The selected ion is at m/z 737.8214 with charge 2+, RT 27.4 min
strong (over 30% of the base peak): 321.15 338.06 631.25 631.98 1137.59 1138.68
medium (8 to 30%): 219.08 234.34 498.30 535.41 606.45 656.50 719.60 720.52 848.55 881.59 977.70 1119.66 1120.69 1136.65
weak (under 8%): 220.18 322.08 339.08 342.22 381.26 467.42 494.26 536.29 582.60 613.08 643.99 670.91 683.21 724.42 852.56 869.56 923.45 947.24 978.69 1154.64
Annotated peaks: y2 +SK 234.34, y3 +S 321.15, y5 +TI 535.41, y6 +A 606.45, y8 +NQ 848.55, y9 +E 977.70, y10 +C(+57.02) 1137.59, b2 +(+43.01)-YM 338.06, b3 +C(+57.02) 498.30, b6 +ENQ 869.56, b9 +ATI 1154.64, y10-H2O 1119.66, y10-NH3 1120.69, b5-NH3 724.42, b7-NH3 923.45, b9-H2O 1136.65, y5 isotope 536.29, y9 isotope 978.69, y10 isotope 1138.68
Possible identities:
* (+43.01)-YMC(+57.02)ENQATISSK [50%]
Observed mass: 1473.628 Da

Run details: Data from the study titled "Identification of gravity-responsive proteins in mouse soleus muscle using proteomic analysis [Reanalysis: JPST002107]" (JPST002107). The sample originates from Mus musculus. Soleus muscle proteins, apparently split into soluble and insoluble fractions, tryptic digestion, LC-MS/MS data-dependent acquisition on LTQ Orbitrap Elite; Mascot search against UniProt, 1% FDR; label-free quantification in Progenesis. Sample details: strain: C57BL/6J; material: soleus muscle; treatment: spaceflight. Protein cleavage by trypsin. Note that the instrument was LTQ Orbitrap Elite. Fragment masses are of low resolution, good to about 0.5 m/z.